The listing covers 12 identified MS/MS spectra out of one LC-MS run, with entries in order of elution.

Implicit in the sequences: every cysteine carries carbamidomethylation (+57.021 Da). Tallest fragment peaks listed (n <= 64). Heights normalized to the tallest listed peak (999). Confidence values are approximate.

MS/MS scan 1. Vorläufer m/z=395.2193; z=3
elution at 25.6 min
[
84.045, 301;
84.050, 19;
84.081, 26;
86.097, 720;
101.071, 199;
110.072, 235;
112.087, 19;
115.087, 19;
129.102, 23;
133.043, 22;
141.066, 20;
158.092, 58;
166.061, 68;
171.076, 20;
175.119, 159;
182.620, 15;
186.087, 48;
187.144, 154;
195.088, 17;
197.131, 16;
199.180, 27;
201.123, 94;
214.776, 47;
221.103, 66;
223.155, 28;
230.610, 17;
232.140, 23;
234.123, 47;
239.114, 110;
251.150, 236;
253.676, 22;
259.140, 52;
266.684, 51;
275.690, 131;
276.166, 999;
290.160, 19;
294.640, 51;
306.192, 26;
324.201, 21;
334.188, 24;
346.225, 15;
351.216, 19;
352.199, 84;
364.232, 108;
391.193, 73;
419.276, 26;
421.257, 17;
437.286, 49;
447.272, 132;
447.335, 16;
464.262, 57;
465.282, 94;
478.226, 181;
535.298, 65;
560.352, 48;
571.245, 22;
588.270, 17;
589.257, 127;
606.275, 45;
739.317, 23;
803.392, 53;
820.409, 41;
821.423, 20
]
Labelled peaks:
m/z 84.045: immonium Q-NH3
m/z 86.097: immonium L/I
m/z 101.071: immonium Q
m/z 110.072: immonium H
m/z 112.087: immonium R-NH3
m/z 158.092: y1-NH3
m/z 175.119: y1
m/z 182.620: b3++
m/z 199.180: a2
m/z 221.103: int HT-H2O
m/z 223.155: int LH-CO
m/z 230.610: y4-H2O++
m/z 239.114: int HT
m/z 251.150: int LH
m/z 259.140: y2-NH3
m/z 276.166: y2
m/z 294.640: y5-H2O++
m/z 334.188: int LHT-H2O
m/z 346.225: b3-H2O
m/z 352.199: int LHT
m/z 364.232: b3
m/z 391.193: y3
m/z 437.286: a4
m/z 447.272: b4-H2O
m/z 465.282: b4
m/z 478.226: y4
m/z 560.352: b5-H2O
m/z 588.270: y5-H2O
m/z 589.257: y5-NH3
m/z 803.392: y7-NH3
m/z 820.409: y7
Rank 1: LLHTIQSDTR
Assignment confidence: 0.90
Other candidates: LHLTIQSDTR (0.05)
Explained intensity: 78%; Backbone bonds with an ion: 6 of 9; Neutral mass: 1182.636 Da; Residues the ladder does not order: L1-H3, I5-Q6

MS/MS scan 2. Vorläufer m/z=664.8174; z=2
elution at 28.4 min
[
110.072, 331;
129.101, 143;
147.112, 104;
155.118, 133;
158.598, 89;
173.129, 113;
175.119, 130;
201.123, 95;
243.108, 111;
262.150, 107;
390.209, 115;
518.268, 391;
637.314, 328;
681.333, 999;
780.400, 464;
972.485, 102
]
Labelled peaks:
m/z 173.129: a2
m/z 175.119: y1
m/z 201.123: b2
m/z 262.150: y2
m/z 390.209: y3
m/z 518.268: y4
m/z 681.333: y5
m/z 780.400: y6
Rank 1: LSSNM[Oxidation]VYQQSR
Assignment confidence: 0.99
Other candidates: none
Explained intensity: 64%; Backbone bonds with an ion: 7 of 10; Neutral mass: 1327.620 Da; Residues the ladder does not order: L1-S2, S3-M5

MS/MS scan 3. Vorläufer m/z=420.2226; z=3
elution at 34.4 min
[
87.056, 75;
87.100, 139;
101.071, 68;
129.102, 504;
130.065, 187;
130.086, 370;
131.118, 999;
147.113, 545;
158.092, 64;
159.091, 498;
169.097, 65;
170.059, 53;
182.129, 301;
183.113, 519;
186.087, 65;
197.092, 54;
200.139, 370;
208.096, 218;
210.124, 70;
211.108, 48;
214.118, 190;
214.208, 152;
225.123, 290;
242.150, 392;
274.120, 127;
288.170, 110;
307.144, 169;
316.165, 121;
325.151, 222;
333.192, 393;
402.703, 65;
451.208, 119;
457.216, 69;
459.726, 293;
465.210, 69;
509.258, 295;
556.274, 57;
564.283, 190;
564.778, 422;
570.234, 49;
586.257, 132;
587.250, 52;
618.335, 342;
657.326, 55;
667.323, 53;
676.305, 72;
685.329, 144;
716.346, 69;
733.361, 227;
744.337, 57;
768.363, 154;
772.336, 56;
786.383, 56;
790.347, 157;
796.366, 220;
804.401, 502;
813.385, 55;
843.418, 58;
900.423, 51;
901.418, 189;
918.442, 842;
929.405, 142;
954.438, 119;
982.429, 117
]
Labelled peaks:
m/z 87.056: immonium N
m/z 101.071: immonium Q
m/z 129.102: y1-H2O
m/z 130.086: y1-NH3
m/z 147.113: y1
m/z 158.092: int NA-CO
m/z 159.091: immonium W
m/z 186.087: int NA
m/z 214.118: int VN
m/z 225.123: b2-NH3
m/z 242.150: b2
m/z 316.165: y2-NH3
m/z 333.192: y2
m/z 402.703: y6++
m/z 451.208: y7-NH3++
m/z 457.216: int NADR
m/z 459.726: y7++
m/z 509.258: y8++
m/z 564.283: y9-H2O++
m/z 564.778: y9-NH3++
m/z 618.335: y4
m/z 733.361: y5
m/z 786.383: y6-H2O
m/z 804.401: y6
m/z 900.423: y7-H2O
m/z 901.418: y7-NH3
m/z 918.442: y7
Rank 1: LQVNADREWK
Assignment confidence: 0.99
Other candidates: none
Explained intensity: 56%; Backbone bonds with an ion: 7 of 9; Neutral mass: 1257.646 Da; Residues the ladder does not order: L1-Q2, R7-E8

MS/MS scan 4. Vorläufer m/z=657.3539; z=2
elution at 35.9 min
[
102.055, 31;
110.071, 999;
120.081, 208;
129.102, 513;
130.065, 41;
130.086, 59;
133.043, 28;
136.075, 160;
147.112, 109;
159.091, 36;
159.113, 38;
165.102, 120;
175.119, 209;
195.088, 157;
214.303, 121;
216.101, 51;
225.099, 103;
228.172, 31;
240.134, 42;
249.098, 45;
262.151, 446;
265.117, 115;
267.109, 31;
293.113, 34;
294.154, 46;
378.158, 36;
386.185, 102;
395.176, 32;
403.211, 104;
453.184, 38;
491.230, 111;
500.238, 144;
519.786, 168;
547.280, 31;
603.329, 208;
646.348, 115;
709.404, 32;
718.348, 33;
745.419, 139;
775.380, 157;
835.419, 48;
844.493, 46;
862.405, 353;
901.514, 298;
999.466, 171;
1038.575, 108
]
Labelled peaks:
m/z 110.071: immonium H
m/z 120.081: immonium F
m/z 175.119: y1
m/z 195.088: int HG
m/z 262.151: y2
m/z 294.154: int HGV
m/z 395.176: b3-H2O
m/z 453.184: b4-NH3
m/z 519.786: y10++
m/z 547.280: y5
m/z 646.348: y6
m/z 745.419: y7
m/z 844.493: y8
m/z 901.514: y9
m/z 1038.575: y10
Rank 1: FQHGVVVAVDSR
Assignment confidence: 0.99
Other candidates: none
Explained intensity: 49%; Backbone bonds with an ion: 8 of 11; Neutral mass: 1312.693 Da; Residues the ladder does not order: F1-Q2, A8-D10

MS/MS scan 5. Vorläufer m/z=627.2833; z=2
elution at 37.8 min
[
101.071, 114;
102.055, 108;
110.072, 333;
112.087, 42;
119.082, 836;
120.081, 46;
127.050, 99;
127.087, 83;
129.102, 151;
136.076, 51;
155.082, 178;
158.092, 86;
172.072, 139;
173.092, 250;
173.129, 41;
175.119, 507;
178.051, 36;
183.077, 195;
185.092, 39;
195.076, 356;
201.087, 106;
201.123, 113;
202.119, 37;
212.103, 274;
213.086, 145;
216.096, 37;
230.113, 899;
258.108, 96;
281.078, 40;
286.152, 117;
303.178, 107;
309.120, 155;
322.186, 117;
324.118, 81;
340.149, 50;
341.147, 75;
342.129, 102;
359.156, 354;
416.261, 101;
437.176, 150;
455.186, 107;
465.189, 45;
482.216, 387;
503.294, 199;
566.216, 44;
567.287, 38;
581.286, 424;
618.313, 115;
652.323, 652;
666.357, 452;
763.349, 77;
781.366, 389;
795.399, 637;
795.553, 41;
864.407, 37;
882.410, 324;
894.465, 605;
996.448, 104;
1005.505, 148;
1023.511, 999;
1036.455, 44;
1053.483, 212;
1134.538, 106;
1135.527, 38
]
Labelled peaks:
m/z 102.055: a1
m/z 112.087: immonium R-NH3
m/z 120.081: immonium F
m/z 158.092: y1-NH3
m/z 173.092: a2
m/z 175.119: y1
m/z 183.077: b2-H2O
m/z 201.087: b2
m/z 230.113: a3
m/z 258.108: b3
m/z 322.186: y2
m/z 455.186: b5-H2O
m/z 465.189: y3-NH3
m/z 482.216: y3
m/z 581.286: y4
m/z 652.323: y5
m/z 763.349: y6-H2O
m/z 781.366: y6
m/z 864.407: y7-H2O
m/z 882.410: y7
m/z 996.448: y8
m/z 1036.455: y9-NH3
m/z 1053.483: y9
Rank 1: EAGNTEAVCFR
Assignment confidence: 0.99
Other candidates: none
Explained intensity: 40%; Backbone bonds with an ion: 9 of 10; Neutral mass: 1252.552 Da; Residues the ladder does not order: E1-A2

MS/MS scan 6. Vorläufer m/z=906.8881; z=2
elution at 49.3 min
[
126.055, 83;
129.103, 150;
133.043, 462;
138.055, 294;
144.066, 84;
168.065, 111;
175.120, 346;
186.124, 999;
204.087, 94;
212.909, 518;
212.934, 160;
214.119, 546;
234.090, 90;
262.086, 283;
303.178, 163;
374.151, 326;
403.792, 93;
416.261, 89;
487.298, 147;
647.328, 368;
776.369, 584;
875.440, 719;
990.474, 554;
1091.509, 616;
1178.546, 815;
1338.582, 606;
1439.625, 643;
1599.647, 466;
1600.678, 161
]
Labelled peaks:
m/z 133.043: immonium C(cam)
m/z 175.120: y1
m/z 186.124: a2
m/z 214.119: b2
m/z 234.090: int CT-CO
m/z 262.086: int CT
m/z 303.178: y2
m/z 374.151: b3
m/z 416.261: y3
m/z 487.298: y4
m/z 647.328: y5
m/z 776.369: y6
m/z 875.440: y7
m/z 990.474: y8
m/z 1091.509: y9
m/z 1178.546: y10
m/z 1338.582: y11
m/z 1439.625: y12
m/z 1599.647: y13
Rank 1: NVCTCSTDVECALQR
Assignment confidence: 0.99
Other candidates: none
Explained intensity: 83%; Backbone bonds with an ion: 13 of 14; Neutral mass: 1811.762 Da; Residues the ladder does not order: N1-V2

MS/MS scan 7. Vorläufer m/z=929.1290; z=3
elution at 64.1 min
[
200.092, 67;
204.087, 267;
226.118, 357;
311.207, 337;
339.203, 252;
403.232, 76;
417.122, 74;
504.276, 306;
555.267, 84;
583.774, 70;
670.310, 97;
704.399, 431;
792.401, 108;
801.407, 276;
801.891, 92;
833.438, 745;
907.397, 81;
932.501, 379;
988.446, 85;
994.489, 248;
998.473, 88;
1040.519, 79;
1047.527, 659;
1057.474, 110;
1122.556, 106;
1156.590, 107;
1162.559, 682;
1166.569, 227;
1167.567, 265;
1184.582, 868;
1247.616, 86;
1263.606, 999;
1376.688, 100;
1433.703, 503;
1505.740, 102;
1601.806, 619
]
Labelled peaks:
m/z 226.118: int PAG
m/z 339.203: int PAGL
m/z 403.232: y3
m/z 417.122: int GEDD
m/z 504.276: y4
m/z 704.399: y6
m/z 792.401: y15-H2O++
m/z 801.407: y15++
m/z 833.438: y7
m/z 932.501: y8
m/z 998.473: b9
m/z 1047.527: y9
m/z 1156.590: a11
m/z 1162.559: y10
m/z 1166.569: b11-H2O
m/z 1167.567: b11-NH3
m/z 1184.582: b11
m/z 1263.606: y11
m/z 1376.688: y12
m/z 1433.703: y13
m/z 1505.740: b15-NH3
m/z 1601.806: y15
Rank 1: KKEPVGEDDSVPAGLTDDVESITVER
Assignment confidence: 0.90
Other candidates: none
Explained intensity: 82%; Backbone bonds with an ion: 12 of 25; Neutral mass: 2784.365 Da; Residues the ladder does not order: K1-D9, S10-V11, P12-A13, S21-I22, V24-R26

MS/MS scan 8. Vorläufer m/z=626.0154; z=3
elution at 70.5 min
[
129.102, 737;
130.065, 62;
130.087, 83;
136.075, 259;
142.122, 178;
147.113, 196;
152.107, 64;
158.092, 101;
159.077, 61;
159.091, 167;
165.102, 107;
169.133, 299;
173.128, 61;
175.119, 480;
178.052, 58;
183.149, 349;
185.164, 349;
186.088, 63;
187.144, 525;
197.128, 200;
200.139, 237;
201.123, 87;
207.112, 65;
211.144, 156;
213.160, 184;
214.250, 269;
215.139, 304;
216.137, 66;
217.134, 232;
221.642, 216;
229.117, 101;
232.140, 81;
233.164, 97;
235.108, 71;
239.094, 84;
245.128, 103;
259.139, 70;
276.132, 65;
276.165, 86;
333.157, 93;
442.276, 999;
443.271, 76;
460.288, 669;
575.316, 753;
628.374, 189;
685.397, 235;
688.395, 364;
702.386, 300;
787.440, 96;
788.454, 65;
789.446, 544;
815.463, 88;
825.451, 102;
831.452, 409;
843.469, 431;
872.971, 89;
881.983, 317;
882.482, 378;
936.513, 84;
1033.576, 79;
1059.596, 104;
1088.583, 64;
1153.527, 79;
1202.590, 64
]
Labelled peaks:
m/z 158.092: y1-NH3
m/z 159.077: int TG
m/z 175.119: y1
m/z 187.144: a2
m/z 197.128: b2-H2O
m/z 201.123: int LD-CO
m/z 215.139: b2
m/z 217.134: int PF-CO
m/z 221.642: y4-H2O++
m/z 229.117: int LD
m/z 245.128: int PF
m/z 259.139: y2-NH3
m/z 276.165: y2
m/z 442.276: y4-H2O
m/z 460.288: y4
m/z 575.316: y5
m/z 688.395: y6
m/z 789.446: y7
m/z 825.451: b9-H2O
m/z 831.452: y16++
m/z 843.469: b9
m/z 872.971: y17-H2O++
m/z 881.983: y17++
m/z 882.482: y17++ iso1
m/z 936.513: y8
m/z 1033.576: y9
Rank 1: LTGGLRGTSPFTLDALTR
Assignment confidence: 0.99
Other candidates: none
Explained intensity: 57%; Backbone bonds with an ion: 10 of 17; Neutral mass: 1875.024 Da; Residues the ladder does not order: G3-S9, A15-L16

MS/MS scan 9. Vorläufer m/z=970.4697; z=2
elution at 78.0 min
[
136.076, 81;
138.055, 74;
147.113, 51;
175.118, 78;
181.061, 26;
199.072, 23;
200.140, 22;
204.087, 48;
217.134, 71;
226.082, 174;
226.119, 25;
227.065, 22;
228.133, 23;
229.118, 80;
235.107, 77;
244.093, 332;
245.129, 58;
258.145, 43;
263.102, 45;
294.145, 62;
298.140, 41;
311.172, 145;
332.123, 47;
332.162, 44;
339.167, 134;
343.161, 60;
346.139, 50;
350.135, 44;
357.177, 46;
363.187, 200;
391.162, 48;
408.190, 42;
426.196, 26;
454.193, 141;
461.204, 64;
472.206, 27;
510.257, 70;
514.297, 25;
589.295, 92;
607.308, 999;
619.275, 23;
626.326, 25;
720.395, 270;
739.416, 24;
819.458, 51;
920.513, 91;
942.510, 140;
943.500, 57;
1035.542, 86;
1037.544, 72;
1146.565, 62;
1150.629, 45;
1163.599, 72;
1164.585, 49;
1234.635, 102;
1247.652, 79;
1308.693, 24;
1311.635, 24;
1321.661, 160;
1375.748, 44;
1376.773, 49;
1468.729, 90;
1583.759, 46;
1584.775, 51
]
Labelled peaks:
m/z 147.113: y1
m/z 200.140: int NI-CO
m/z 217.134: int PF-CO
m/z 226.082: b2-H2O
m/z 227.065: b2-NH3
m/z 228.133: int NI
m/z 229.118: int ID
m/z 235.107: int FS
m/z 244.093: b2
m/z 245.129: int PF
m/z 258.145: y2-H2O
m/z 263.102: int DF
m/z 332.123: int DFS-H2O
m/z 332.162: int PFS
m/z 339.167: b3-H2O
m/z 343.161: int NID
m/z 350.135: int DFS
m/z 357.177: b3
m/z 363.187: y3
m/z 454.193: b4-H2O
m/z 461.204: int PFSE
m/z 472.206: b4
m/z 510.257: y4
m/z 589.295: y5-H2O
m/z 607.308: y5
m/z 619.275: b5
m/z 720.395: y6
m/z 819.458: y7
m/z 920.513: y8
m/z 1035.542: y9
m/z 1146.565: y10-NH3
m/z 1163.599: y10
m/z 1234.635: y11
m/z 1321.661: y12
m/z 1468.729: y13
m/z 1583.759: y14
m/z 1584.775: y14 iso1
Rank 1: ENIDFSAQDTVLPFSEK
Assignment confidence: 0.99
Other candidates: none
Explained intensity: 74%; Backbone bonds with an ion: 14 of 16; Neutral mass: 1938.925 Da; Residues the ladder does not order: E1-N2, S15-E16

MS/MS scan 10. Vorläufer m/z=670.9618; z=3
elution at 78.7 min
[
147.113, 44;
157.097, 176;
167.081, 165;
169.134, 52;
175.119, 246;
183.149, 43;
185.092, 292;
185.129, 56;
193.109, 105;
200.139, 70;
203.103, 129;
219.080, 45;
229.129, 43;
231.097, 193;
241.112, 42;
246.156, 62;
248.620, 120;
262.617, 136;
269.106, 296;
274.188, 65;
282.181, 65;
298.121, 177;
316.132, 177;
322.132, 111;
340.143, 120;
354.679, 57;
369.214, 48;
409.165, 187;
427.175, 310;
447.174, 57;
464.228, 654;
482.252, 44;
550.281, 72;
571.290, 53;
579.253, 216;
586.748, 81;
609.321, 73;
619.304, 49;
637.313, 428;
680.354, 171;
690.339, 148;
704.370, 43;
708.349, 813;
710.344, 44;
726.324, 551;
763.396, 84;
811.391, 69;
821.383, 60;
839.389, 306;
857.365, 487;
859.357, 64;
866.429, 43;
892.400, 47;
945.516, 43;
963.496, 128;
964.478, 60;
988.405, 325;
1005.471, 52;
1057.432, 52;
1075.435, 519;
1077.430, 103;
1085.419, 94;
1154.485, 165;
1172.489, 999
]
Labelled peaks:
m/z 157.097: int SP-CO
m/z 167.081: int SP-H2O
m/z 175.119: y1
m/z 185.092: int SP
m/z 185.129: int LA
m/z 219.080: int SM
m/z 229.129: y2-NH3
m/z 241.112: a2
m/z 246.156: y2
m/z 262.617: b5++
m/z 269.106: b2
m/z 282.181: int PLA
m/z 298.121: int MPS-H2O
m/z 316.132: int MPS
m/z 322.132: b3-H2O
m/z 340.143: b3
m/z 354.679: b7++
m/z 369.214: int ASPL
m/z 409.165: b4-H2O
m/z 427.175: b4
m/z 447.174: int MPSM
m/z 464.228: y4
m/z 579.253: y5
m/z 586.748: y10++
m/z 609.321: a6
m/z 619.304: b6-H2O
m/z 637.313: b6
m/z 680.354: a7
m/z 690.339: b7-H2O
m/z 708.349: b7
m/z 726.324: y6
m/z 811.391: a8
m/z 821.383: b8-H2O
m/z 839.389: b8
m/z 857.365: y7
m/z 988.405: y8
m/z 1005.471: b10-H2O
m/z 1057.432: y9-H2O
m/z 1075.435: y9
m/z 1154.485: y10-H2O
m/z 1172.489: y10
Rank 1: HMASPLAMPSMMFDSMAR
Assignment confidence: 0.99
Other candidates: none
Explained intensity: 84%; Backbone bonds with an ion: 15 of 17; Neutral mass: 2009.864 Da; Residues the ladder does not order: H1-M2, S15-M16

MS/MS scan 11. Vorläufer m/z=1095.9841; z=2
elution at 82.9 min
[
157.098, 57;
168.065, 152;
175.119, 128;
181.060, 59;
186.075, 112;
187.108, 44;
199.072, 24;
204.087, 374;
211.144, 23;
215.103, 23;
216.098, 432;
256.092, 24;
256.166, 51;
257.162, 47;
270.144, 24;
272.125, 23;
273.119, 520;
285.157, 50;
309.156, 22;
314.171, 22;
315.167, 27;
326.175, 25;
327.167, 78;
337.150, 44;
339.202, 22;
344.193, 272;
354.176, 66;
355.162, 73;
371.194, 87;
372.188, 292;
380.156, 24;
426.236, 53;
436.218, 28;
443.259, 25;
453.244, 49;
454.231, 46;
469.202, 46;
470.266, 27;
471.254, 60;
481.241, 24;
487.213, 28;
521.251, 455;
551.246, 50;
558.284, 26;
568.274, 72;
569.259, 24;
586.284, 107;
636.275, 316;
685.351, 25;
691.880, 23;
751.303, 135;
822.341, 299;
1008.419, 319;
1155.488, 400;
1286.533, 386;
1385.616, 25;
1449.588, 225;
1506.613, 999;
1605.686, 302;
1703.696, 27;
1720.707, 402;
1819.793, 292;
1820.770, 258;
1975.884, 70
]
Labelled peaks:
m/z 157.098: int GV
m/z 175.119: y1
m/z 187.108: int VD-CO
m/z 199.072: b2-NH3
m/z 215.103: int VD
m/z 216.098: b2
m/z 256.092: b3-NH3
m/z 256.166: int GVV
m/z 257.162: y2-NH3
m/z 272.125: int DVG
m/z 273.119: b3
m/z 285.157: int QGV
m/z 314.171: int VVD
m/z 344.193: a4
m/z 354.176: b4-H2O
m/z 355.162: b4-NH3
m/z 371.194: int GVVD
m/z 372.188: b4
m/z 443.259: a5
m/z 453.244: b5-H2O
m/z 454.231: b5-NH3
m/z 471.254: b5
m/z 521.251: y4
m/z 558.284: a6
m/z 568.274: b6-H2O
m/z 569.259: b6-NH3
m/z 586.284: b6
m/z 636.275: y5
m/z 685.351: b7
m/z 751.303: y6
m/z 822.341: y7
m/z 1008.419: y8
m/z 1155.488: y9
m/z 1286.533: y10
m/z 1449.588: y11
m/z 1506.613: y12
m/z 1605.686: y13
m/z 1703.696: y14-NH3
m/z 1720.707: y14
m/z 1819.793: y15
m/z 1975.884: y17
Rank 1: SQGVVDVGYMFWADDSCVR
Assignment confidence: 0.99
Other candidates: none
Explained intensity: 82%; Backbone bonds with an ion: 15 of 18; Neutral mass: 2189.954 Da; Residues the ladder does not order: S1-Q2, S16-V18

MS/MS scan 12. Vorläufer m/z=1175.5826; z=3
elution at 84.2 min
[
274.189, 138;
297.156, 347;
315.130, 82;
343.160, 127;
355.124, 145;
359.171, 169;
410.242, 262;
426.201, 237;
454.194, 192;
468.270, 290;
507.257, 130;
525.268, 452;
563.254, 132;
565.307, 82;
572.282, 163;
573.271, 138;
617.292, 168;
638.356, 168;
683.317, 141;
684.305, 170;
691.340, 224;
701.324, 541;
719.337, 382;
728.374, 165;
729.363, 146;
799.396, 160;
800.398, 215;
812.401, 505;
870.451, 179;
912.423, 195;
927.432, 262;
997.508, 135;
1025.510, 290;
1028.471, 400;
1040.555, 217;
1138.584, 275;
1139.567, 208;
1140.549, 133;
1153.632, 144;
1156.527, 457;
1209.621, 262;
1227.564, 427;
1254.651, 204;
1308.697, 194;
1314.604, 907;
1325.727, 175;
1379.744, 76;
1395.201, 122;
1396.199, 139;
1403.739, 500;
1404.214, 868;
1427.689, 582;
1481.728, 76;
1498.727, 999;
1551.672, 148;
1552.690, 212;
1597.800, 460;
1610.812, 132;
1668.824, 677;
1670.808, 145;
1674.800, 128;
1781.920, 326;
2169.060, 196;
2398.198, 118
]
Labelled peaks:
m/z 274.189: y2
m/z 297.156: int PQA
m/z 315.130: int QGE
m/z 343.160: int GEGV
m/z 359.171: b3-H2O
m/z 410.242: int PQAI
m/z 468.270: y4
m/z 525.268: int PQAID
m/z 563.254: b5
m/z 638.356: int PQAIDI
m/z 691.340: a7
m/z 701.324: b7-H2O
m/z 719.337: b7
m/z 799.396: y15++
m/z 812.401: y7
m/z 927.432: y8
m/z 1028.471: y9
m/z 1156.527: y10
m/z 1227.564: y11
m/z 1314.604: y12
m/z 1395.201: y27-NH3++
m/z 1403.739: y27++
m/z 1427.689: y13
m/z 1481.728: y29++
m/z 1498.727: y14
m/z 1597.800: y15
m/z 1668.824: y16
m/z 1781.920: y17
m/z 2169.060: y21
Rank 1: FTQGEGVPQAIDICGGLIAVALSAQTDTNEGHVR
Assignment confidence: 0.90
Other candidates: none
Explained intensity: 61%; Backbone bonds with an ion: 16 of 33; Neutral mass: 3523.726 Da; Residues the ladder does not order: F1-E5, G6-V7, P8-I13, C14-L17, T28-E30, G31-H32, V33-R34

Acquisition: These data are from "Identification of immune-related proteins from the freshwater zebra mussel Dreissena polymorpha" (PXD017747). Sample source (organism): Dreissena polymorpha. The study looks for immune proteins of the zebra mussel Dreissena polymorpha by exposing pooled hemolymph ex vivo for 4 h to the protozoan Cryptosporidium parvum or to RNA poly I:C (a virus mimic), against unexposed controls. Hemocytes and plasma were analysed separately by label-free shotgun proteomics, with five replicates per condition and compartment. The peptides come from proteins digested with trypsin. Source instrument: Q Exactive HF.